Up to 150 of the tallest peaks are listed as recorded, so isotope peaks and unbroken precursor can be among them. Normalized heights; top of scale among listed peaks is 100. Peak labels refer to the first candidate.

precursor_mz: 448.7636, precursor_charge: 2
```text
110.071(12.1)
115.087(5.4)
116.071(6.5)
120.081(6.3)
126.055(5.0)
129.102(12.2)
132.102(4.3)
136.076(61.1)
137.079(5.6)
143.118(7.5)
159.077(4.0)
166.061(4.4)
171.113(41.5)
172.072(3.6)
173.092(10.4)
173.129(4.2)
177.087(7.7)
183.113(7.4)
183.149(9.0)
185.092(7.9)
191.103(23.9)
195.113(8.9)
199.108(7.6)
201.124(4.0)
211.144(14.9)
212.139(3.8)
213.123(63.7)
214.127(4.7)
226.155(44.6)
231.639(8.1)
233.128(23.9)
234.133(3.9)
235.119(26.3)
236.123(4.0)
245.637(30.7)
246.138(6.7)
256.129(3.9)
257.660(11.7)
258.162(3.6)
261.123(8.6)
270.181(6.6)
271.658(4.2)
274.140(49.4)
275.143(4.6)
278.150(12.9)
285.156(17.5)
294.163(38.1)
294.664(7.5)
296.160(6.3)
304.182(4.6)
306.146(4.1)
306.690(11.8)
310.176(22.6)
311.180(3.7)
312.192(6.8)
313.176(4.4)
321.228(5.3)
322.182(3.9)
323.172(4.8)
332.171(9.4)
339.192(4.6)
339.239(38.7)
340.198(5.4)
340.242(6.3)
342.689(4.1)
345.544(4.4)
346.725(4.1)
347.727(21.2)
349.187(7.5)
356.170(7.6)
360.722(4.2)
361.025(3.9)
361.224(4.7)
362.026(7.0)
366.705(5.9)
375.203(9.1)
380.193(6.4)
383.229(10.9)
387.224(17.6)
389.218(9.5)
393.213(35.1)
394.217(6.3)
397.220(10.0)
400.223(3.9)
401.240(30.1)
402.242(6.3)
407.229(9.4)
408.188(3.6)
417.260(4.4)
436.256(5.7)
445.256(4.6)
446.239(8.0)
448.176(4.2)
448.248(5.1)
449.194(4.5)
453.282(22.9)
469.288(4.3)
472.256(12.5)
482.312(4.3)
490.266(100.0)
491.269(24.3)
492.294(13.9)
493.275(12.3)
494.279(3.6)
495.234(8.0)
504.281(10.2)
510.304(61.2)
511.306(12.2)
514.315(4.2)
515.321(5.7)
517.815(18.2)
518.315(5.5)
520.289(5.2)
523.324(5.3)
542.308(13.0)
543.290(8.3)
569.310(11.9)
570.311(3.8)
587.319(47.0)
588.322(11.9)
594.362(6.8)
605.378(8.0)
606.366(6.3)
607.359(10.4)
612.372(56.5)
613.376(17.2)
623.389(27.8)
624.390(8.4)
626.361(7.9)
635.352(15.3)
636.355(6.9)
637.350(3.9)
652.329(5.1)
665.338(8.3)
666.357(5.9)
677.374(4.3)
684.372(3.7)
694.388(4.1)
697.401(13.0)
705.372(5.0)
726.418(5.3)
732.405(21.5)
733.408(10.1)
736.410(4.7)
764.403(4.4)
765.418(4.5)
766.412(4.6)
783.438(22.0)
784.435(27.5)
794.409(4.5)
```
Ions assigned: 177.087 [y2], 274.140 [y3], 387.224 [y4], 515.321 [y5], 612.372 [y6], 306.690 [y6++], 726.418 [y7], 783.438 [y8], 171.113 [b2], 285.156 [b3], 510.304 [b5], 623.389 [b6], 360.722 [b7++], 159.077 [y2-H2O], 256.129 [y3-H2O], 594.362 [y6-H2O], 766.412 [y8-NH3], 492.294 [b5-H2O], 493.275 [b5-NH3], 605.378 [b6-H2O], 606.366 [b6-NH3], 143.118 [a2], 482.312 [a5], 339.239 [int PKL], 340.198 [int NPK], 397.220 [int GNPK], 453.282 [int NPKL], 523.324 [int PKLPS], 275.143 [y3 isotope], 340.242 [int PKL isotope], 494.279 [b5-NH3 isotope], 511.306 [b5 isotope], 613.376 [y6 isotope], 624.390 [b6 isotope]
Candidate: IGNPKLPSA, 0.99
Mods: none; Molecular formula: C40H69N11O12; Theoretical neutral mass: 895.5127 Da; Matched intensity: 29%; Backbone bonds with an ion: 7 of 8; Protein: Tetratricopeptide repeat protein 28 (TTC28, Q96AY4); Protein positions: 1486-1494; Taxon: Homo sapiens; Observed mass: 895.513 Da; Order taken from the database: S8-A9

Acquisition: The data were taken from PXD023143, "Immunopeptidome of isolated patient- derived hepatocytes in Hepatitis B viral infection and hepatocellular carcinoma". The biological material was derived from Homo sapiens. Digestion protocol: none (no protease). Instrument used: Orbitrap Fusion Lumos. Fragmentation used: HCD.